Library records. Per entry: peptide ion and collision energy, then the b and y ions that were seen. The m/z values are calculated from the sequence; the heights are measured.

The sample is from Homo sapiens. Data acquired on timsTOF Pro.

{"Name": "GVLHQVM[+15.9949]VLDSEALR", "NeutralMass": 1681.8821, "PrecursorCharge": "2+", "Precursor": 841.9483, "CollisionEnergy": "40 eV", "ions": [[270.1812, 44, "b3"], [288.2030, 18, "y2"], [359.2401, 42, "y3"], [407.2401, 36, "b4"], [488.2827, 16, "y4"], [535.2987, 100, "b5"], [575.3148, 9, "y5"], [634.3671, 57, "b6"], [690.3417, 36, "y6"], [781.4025, 23, "b7"], [803.4258, 42, "y7"], [880.4709, 35, "b8"], [902.4942, 8, "y8"], [993.5550, 7, "b9"], [1049.5295, 32, "y9"], [1148.5980, 7, "y10"], [1276.6566, 10, "y11"]]}

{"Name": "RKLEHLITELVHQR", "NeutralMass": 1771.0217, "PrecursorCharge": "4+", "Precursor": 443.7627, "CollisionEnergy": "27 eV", "ions": [[220.6219, 15, "y3^2"], [285.2033, 7, "b2"], [303.1775, 26, "y2"], [332.6981, 20, "b5^2"], [389.2401, 26, "b6^2"], [391.2194, 6, "y6^2"], [398.2874, 9, "b3"], [440.2365, 100, "y3"], [441.7432, 4, "y7^2"], [445.7822, 20, "b7^2"], [496.3060, 15, "b8^2"], [498.2853, 7, "y8^2"], [527.3300, 20, "b4"], [539.3049, 51, "y4"], [554.8273, 6, "y9^2"], [560.8273, 11, "b9^2"], [617.3693, 6, "b10^2"], [623.3568, 5, "y10^2"], [652.3889, 12, "y5"], [664.3889, 15, "b5"], [666.9036, 11, "b11^2"], [777.4730, 7, "b6"], [781.4315, 10, "y6"], [882.4792, 9, "y7"], [890.5571, 6, "b7"], [995.5632, 5, "y8"], [1120.6473, 4, "b9"]]}

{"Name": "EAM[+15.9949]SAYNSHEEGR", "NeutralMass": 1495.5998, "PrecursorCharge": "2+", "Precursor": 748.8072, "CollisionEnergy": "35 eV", "ions": [[201.0870, 71, "b2"], [348.1224, 98, "b3"], [361.1830, 78, "y3"], [490.2256, 100, "y4"], [506.1915, 68, "b5"], [627.2845, 68, "y5"], [714.3165, 98, "y6"], [828.3595, 100, "y7"], [991.4228, 81, "y8"], [1007.3887, 59, "b9"]]}

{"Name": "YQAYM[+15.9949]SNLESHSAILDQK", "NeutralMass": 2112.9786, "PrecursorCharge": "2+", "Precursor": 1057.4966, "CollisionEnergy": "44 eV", "ions": [[275.1714, 94, "y2"], [292.1292, 87, "b2"], [363.1663, 30, "b3"], [390.1983, 69, "y3"], [503.2824, 51, "y4"], [616.3665, 97, "y5"], [673.2650, 23, "b5"], [687.4036, 69, "y6"], [760.2971, 63, "b6"], [774.4356, 70, "y7"], [874.3400, 26, "b7"], [911.4945, 33, "y8"], [998.5266, 40, "y9"], [1116.4667, 47, "b9"], [1127.5691, 40, "y10"], [1203.4987, 30, "b10"], [1240.6532, 76, "y11"], [1354.6962, 58, "y12"], [1588.7635, 13, "y14"], [1611.7108, 100, "b14"]]}

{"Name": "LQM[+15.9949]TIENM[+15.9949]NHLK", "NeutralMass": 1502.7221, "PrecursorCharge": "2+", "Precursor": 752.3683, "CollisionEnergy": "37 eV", "ions": [[389.1853, 34, "b3"], [397.2558, 100, "y3"], [490.2330, 52, "b4"], [511.2987, 53, "y4"], [772.3770, 51, "y6"], [846.4026, 27, "b7"], [901.4196, 11, "y7"]]}

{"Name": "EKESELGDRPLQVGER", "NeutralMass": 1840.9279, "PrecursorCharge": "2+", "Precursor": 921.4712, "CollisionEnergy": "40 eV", "ions": [[361.1830, 11, "y3"], [387.1874, 47, "b3"], [460.2514, 25, "y4"], [603.2620, 19, "b5"], [701.3940, 22, "y6"], [798.4468, 40, "y7"], [888.3945, 100, "b8"], [954.5479, 20, "y8"], [1044.4956, 69, "b9"], [1382.6910, 30, "b12"]]}